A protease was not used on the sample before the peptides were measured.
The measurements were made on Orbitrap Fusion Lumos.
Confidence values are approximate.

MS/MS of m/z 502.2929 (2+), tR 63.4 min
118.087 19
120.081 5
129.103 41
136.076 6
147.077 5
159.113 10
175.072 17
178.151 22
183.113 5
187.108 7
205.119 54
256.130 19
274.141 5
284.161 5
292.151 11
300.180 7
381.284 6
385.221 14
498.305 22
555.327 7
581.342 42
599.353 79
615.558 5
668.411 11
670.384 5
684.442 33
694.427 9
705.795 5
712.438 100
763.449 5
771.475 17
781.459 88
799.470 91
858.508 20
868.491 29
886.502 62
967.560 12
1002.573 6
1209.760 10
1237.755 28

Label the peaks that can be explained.
- 118.087: y1
- 205.119: y2
- 292.151: y3
- 385.221: b3
- 498.305: b4
- 599.353: b5
- 300.180: b5^2
- 712.438: b6
- 799.470: b7
- 886.502: b8
- 187.108: y2-H2O
- 274.141: y3-H2O
- 581.342: b5-H2O
- 694.427: b6-H2O
- 781.459: b7-H2O
- 868.491: b8-H2O
- 684.442: a6
- 771.475: a7
- 858.508: a8
- 147.077: internal SS-CO
- 175.072: internal SS

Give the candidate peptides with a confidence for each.
1) RIDITLSSV (99%)